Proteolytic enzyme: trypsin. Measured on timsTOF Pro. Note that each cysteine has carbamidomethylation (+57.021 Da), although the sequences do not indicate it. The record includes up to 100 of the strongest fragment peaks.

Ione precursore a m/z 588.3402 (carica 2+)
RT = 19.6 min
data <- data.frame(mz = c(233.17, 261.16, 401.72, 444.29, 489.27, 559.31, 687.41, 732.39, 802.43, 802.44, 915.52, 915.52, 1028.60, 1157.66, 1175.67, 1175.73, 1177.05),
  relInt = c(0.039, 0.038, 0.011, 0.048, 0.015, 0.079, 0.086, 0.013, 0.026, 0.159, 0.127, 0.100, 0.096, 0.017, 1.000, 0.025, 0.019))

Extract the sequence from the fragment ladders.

In neutral form, the 2+ precursor at m/z 588.3402 has a mass of 1174.666 Da.

Reading the y ions from the C-terminus, with water plus a proton (19.018) as the start:
y(n) 444.29: +425.27 = a gap, left open
y(n) 559.31: +115.02 = D
y(n) 687.41: +128.10 = K
y(n) 802.44: +115.03 = D
y(n) 915.52: +113.08 = L/I
y(n) 1028.60: +113.08 = L/I
From the end of the y ladder to the whole peptide (MH+): 147.07 = F

b-ion series, N-terminus onward, starting at 1.007 (a proton):
b2 261.16: +260.15 = tentatively F + L/I, order unknown
b4 489.27: +228.11 = tentatively D + L/I, or E + V, or M + P, order unknown
b6 732.39: +243.12 = tentatively D + K, or G + W, or R + S, order unknown
From the last b ion up to MH+ less water: 425.27 = a gap, left open

What the steps support is FLLDKD[425.27]; they leave the rest open. Leu and Ile weigh the same, so both are written L.

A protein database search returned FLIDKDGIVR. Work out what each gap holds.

425.27: GIVR, 425.275 by calculation
The peptide's calculated mass is 1174.671 Da.

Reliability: 99%
Peak assignments:
  233.17 a(2)
  261.16 b(2)
  401.72 y(7)²⁺
  444.29 y(4)
  489.27 b(4)
  559.31 y(5)
  687.41 y(6)
  732.39 b(6)
  802.44 y(7)
  915.52 y(8)
  1028.60 y(9)
  1175.67 precursor